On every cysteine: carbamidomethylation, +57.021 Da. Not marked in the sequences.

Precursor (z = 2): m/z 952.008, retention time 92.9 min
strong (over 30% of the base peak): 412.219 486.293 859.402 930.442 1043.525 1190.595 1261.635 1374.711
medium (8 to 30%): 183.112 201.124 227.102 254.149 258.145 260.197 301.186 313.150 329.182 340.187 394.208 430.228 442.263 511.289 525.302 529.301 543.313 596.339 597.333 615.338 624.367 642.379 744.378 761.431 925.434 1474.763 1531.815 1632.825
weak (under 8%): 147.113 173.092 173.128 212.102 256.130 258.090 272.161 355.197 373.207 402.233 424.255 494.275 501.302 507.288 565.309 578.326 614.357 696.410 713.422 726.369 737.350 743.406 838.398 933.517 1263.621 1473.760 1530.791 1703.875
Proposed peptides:
1. VTATGVLAFLADEEPELK (confidence 0.99)
Modifications: none
Elemental formula: C86H139N19O29
Labelled peaks:
486.293: y4
1190.595: y10
1261.635: y11
1374.711: y12
930.442: y8
1043.525: y9
859.402: y7
412.219: b5-H2O
744.378: y6
430.228: b5
511.289: b6-H2O
260.197: y2
615.338: y5
597.333: y5-H2O
183.112: b2-H2O
529.301: b6
340.187: PEL internal
254.149: b3-H2O
624.367: b7-H2O
227.102: EP internal
201.124: b2
329.182: ATGV internal
258.145: TGV internal
1474.763: y13 13C
642.379: b7
147.113: y1
402.233: a5
1530.791: y14
173.128: a2
173.092: TA internal
1473.760: y13
373.207: b4
726.369: y6-H2O
501.302: a6
713.422: b8
272.161: b3
355.197: b4-H2O

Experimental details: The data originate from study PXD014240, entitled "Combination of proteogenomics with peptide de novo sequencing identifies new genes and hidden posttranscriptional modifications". Origin (species): Sordaria macrospora. Experimental condition: strain: R19027 (wild type); genotype: wild type; genome: PRJNA391581; material: mycelium; time: 7 days; medium: BMM liquid medium; method: trypsin digestion, pH 8. The digesting enzyme was trypsin.